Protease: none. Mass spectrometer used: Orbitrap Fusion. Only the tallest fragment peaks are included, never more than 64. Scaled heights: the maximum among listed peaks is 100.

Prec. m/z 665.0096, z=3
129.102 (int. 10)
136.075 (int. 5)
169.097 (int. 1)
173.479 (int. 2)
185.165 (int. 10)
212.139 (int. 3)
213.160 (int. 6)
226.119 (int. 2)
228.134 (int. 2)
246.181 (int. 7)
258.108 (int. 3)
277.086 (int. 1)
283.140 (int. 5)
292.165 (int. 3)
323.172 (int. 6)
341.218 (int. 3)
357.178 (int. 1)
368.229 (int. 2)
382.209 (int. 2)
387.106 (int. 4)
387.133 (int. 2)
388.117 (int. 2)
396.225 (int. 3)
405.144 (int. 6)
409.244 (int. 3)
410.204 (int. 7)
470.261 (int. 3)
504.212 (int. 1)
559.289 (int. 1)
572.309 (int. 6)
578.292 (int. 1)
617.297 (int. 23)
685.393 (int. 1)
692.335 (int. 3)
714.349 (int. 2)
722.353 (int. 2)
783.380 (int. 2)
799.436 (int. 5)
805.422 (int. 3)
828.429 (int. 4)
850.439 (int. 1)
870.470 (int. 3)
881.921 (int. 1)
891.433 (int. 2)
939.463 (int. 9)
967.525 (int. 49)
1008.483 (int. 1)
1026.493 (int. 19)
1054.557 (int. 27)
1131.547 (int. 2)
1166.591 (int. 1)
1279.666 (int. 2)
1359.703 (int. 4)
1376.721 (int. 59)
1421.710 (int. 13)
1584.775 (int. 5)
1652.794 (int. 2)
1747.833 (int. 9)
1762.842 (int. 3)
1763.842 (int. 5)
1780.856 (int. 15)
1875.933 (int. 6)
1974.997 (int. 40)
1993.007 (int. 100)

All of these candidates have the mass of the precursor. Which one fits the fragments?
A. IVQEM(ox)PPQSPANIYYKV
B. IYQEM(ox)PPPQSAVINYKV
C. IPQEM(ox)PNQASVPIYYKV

A: IVQEM(ox)PPQSPANIYYKV.

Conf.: 0.99
Fragment annotation:
1993.007	precursor
1376.721	y12
967.525	y8
1054.557	y9
617.297	b5
1026.493	b9
1780.856	y15
1421.710	b13
185.165	a2
1747.833	b15
939.463	b8
246.181	y2
410.204	internal PPQS
1875.933	b16
572.309	y4
213.160	b2
405.144	internal QEM(ox)
323.172	internal PPQ
1584.775	b14
283.140	internal PAN
1763.842	y15-NH3
799.436	y6
136.075	Imm-Y
1359.703	y12-NH3
470.261	b4
341.218	b3
870.470	y7
409.244	y3
258.108	internal QE
1762.842	y15-H2O
292.165	internal YK
396.225	internal PANI
1279.666	y11
714.349	b6
722.353	internal PANIYY
226.119	internal PQ
228.134	internal VQ
1652.794	y14
387.133	internal QEM(ox)-H2O
685.393	y5
169.097	internal PA
559.289	internal PANIY
277.086	internal EM(ox)
881.921	y15-H2O^2
578.292	internal PPQSPA
504.212	internal VQEM(ox)
357.178	internal VQE
1008.483	b9-H2O